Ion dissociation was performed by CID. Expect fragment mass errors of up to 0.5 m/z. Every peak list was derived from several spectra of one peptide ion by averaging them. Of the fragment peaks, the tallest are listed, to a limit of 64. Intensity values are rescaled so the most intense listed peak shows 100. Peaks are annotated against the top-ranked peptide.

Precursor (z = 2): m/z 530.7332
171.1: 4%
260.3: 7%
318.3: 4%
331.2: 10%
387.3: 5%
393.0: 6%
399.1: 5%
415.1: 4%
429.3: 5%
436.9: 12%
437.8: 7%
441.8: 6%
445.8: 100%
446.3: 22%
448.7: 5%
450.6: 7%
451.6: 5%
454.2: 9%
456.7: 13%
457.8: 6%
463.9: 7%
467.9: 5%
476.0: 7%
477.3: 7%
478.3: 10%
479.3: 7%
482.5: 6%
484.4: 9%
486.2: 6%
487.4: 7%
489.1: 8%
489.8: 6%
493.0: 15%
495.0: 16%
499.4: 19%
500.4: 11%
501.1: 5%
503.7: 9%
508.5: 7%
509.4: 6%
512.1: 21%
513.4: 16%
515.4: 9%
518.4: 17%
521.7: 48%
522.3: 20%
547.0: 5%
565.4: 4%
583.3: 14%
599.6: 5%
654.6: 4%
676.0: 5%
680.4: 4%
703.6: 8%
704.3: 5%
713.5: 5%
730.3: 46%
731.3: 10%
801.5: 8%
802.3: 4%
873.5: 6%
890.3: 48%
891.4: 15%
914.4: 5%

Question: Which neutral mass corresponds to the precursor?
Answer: 1059.452 Da = 2 × (m/z − 1.00728).

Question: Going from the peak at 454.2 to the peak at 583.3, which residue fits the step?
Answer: The gap is 129.1, which matches glutamate (E), residue mass 129.0.

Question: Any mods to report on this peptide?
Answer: Yes, the peptide bears carbamidomethylation on C3 and carbamidomethylation on C6.

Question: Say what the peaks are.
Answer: y3 (454.2) | y4 (583.3) | y5 (730.3) | y6 (890.3) | y6^2 (445.8) | b2 (171.1) | b3 (331.2) | b4 (478.3) | b7 (914.4) | y6-H2O^2 (436.9) | prec-H2O^2 (521.7) | y5 M+1 (731.3) | y6 M+1 (891.4)

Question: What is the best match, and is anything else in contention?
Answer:
* AVC[Carbamidomethyl]FEC[Carbamidomethyl]FK (prob. 99%)

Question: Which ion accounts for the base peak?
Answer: The ion y6^2 accounts for m/z 445.8: the last 6 residues (CFECFK), charge 2+.

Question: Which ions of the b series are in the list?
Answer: b2, b3, b4 and b7.

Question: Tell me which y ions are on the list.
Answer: y3, y4, y5 and y6.